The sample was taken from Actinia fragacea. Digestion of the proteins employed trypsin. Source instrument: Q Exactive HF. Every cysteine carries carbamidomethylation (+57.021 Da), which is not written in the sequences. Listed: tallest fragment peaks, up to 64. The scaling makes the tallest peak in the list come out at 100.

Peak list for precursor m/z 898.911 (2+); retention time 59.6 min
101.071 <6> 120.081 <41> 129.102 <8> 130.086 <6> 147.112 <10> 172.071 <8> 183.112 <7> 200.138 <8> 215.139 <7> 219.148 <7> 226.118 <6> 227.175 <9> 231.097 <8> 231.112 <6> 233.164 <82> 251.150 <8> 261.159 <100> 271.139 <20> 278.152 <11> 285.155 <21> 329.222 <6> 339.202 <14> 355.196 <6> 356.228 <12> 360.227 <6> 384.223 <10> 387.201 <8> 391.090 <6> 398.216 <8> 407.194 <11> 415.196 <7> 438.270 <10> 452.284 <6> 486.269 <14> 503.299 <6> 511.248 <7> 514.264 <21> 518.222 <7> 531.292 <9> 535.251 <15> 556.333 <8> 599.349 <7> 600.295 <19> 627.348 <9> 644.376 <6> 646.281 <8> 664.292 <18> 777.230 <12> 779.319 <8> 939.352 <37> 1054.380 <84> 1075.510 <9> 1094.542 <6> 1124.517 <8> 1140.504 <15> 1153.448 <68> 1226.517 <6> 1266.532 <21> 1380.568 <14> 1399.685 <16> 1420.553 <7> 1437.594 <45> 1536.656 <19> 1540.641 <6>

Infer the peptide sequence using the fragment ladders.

The uncharged mass of the precursor at m/z 898.911 (2+) is 1795.807 Da.

y series (read from the C-terminus; start 19.018, water plus a proton):
y1 147.112: +128.094 = K
y2 278.152: +131.040 = M
y3 407.194: +129.042 = E
y4 535.251: +128.057 = Q
y5 664.292: +129.041 = E
y6 779.319: +115.027 = D
y7 939.352: +160.033 = C(+57.02)
y8 1054.380: +115.028 = D
y9 1153.448: +99.068 = V
y10 1266.532: +113.084 = L/I
y11 1380.568: +114.036 = N
y12 1437.594: +57.026 = G
y13 1536.656: +99.062 = V
MH+ - last y ion: 260.16 = perhaps F + L/I (order unknown)

b series, read from the N-terminus, beginning at a proton (1.007):
b2 261.159: +260.152 = perhaps F + L/I (order unknown)
b3 360.227: +99.068 = V
b5 531.292: +171.065 = perhaps G + N (order unknown)
b6 644.376: +113.084 = L/I

Reading, N- to C-terminus: <gap 260.152>VGNLVDCDEQEMK (unresolved stretches are given as masses). L is written for L/I.

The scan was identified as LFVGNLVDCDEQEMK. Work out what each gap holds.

LF accounts for the 260.152 gap (calc. 260.152).
The whole peptide comes to 1795.812 Da, against 1795.807 measured.

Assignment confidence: 99%
Labelled peaks: 261.16 is b(2), 1054.38 is y(8), 233.16 is a(2), 1153.45 is y(9), 1437.59 is y(12), 120.08 is imm F, 939.35 is y(7), 514.26 is b(5)-NH3, 1266.53 is y(10), 285.16 is int. GNL, 271.14 is int. VGN, 1536.66 is y(13), 664.29 is y(5), 535.25 is y(4), 1380.57 is y(11), 278.15 is y(2), 407.19 is y(3), 384.22 is int. VGNL, 147.11 is y(1), 627.35 is b(6)-NH3, 531.29 is b(5), 779.32 is y(6), 646.28 is y(5)-H2O, 129.10 is y(1)-H2O, 172.07 is int. GN, 518.22 is y(4)-NH3, 1420.55 is y(12)-NH3, 101.07 is imm Q, 360.23 is b(3), 644.38 is b(6), 130.09 is y(1)-NH3, 391.09 is int. DCD, 503.30 is a(5)